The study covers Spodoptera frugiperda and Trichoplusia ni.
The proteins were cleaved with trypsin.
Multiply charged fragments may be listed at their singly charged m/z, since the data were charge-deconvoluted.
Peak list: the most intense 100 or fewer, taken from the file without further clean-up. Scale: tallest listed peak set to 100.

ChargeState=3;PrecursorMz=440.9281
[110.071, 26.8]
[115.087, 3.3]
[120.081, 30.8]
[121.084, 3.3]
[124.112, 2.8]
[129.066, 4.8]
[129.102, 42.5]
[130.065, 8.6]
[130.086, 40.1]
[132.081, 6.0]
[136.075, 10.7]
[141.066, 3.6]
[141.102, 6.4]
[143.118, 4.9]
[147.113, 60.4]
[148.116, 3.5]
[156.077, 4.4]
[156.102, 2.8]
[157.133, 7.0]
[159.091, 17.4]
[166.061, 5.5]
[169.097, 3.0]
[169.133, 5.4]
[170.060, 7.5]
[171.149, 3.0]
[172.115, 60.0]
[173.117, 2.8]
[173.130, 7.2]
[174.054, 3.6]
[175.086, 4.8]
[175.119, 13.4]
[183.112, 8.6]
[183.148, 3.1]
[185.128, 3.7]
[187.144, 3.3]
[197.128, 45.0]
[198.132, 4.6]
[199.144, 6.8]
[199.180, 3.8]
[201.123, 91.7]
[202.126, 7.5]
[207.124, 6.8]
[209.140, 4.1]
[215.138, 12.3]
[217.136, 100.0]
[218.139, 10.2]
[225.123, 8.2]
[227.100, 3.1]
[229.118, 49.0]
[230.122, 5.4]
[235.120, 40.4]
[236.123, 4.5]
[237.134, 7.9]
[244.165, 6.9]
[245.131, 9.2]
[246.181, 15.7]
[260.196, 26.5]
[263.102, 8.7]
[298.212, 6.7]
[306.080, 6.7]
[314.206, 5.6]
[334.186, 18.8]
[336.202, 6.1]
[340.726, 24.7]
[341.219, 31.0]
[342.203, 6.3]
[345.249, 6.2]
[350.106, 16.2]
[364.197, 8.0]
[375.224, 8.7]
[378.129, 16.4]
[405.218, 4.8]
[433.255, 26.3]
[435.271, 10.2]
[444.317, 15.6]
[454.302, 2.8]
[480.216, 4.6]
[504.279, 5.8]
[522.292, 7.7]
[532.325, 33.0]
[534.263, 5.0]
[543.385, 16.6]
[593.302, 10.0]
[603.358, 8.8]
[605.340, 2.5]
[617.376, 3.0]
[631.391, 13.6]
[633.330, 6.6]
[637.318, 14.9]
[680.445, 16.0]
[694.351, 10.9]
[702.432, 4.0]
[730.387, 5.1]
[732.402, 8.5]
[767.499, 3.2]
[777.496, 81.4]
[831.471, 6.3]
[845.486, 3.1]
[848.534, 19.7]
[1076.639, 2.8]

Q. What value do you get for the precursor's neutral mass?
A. First m/z − 1.00728, then × 3: 1319.762 Da.

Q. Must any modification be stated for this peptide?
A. No reportable modification.

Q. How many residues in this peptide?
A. Peptide length = 12 residues.

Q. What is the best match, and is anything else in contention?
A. MLDIAPHVVVVK
Confidence: 99%

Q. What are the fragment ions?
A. 110.071: H immonium, 129.102: y1-H2O, 130.086: y1-NH3, 147.113: y1, 148.116: y1 isotope, 173.130: y3^2+, 217.136: a2, 218.139: a2 isotope, 245.131: b2, 246.181: y2, 298.212: int. VVV, 334.186: int. PHV, 336.202: int. HVV, 340.726: y6^2+, 342.203: int. LDI, 345.249: y3, 433.255: int. PHVV, 435.271: int. HVVV, 444.317: y4, 532.325: int. PHVVV, 543.385: y5, 631.391: int. PHVVVV, 680.445: y6, 777.496: y7, 848.534: y8, 1076.639: y10